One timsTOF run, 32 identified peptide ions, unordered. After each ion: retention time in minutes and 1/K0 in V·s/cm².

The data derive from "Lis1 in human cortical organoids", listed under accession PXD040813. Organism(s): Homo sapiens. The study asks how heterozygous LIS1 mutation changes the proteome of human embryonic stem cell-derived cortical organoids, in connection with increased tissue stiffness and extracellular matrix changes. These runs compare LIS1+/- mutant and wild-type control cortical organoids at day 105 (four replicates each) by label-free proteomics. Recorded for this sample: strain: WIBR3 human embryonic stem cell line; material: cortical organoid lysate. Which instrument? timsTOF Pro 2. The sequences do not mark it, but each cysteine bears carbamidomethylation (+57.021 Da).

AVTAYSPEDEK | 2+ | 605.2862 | 16.5 min | 0.883
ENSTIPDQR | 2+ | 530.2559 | 9.9 min | 0.806
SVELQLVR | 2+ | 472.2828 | 38.8 min | 0.790
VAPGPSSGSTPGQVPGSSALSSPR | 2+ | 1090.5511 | 37.8 min | 1.151
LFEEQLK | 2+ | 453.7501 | 31.4 min | 0.762
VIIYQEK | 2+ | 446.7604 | 18.8 min | 0.777
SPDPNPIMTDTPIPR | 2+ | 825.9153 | 51.3 min | 1.023
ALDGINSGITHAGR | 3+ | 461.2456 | 26.3 min | 0.768
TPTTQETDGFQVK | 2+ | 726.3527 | 26.8 min | 0.957
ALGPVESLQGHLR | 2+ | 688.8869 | 40.1 min | 0.982
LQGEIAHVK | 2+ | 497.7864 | 10.6 min | 0.837
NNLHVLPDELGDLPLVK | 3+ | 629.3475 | 69.6 min | 0.804
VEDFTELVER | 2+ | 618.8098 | 51.7 min | 0.899
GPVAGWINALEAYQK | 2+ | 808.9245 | 70.7 min | 1.000
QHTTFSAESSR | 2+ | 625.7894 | 6.1 min | 0.865
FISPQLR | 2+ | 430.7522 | 31.8 min | 0.755
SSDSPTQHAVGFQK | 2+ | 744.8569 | 14.2 min | 0.952
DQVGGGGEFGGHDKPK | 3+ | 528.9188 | 9.6 min | 0.781
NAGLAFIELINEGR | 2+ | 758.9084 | 75.5 min | 0.984
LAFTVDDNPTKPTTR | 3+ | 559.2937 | 35.6 min | 0.794
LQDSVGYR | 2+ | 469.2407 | 15.1 min | 0.773
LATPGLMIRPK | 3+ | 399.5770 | 37.3 min | 0.727
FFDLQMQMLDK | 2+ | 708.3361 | 68.8 min | 0.937
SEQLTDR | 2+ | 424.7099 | 4.9 min | 0.733
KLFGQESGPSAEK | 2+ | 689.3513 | 15.3 min | 0.917
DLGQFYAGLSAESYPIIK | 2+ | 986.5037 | 80.2 min | 1.108
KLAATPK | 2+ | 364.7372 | 3.3 min | 0.737
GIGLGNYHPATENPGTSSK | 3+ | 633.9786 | 30.1 min | 0.824
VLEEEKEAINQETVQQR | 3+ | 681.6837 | 32.2 min | 0.839
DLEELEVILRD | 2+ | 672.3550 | 78.2 min | 0.937
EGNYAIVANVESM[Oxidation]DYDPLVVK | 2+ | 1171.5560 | 68.6 min | 1.197
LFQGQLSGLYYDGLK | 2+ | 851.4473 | 64.6 min | 1.066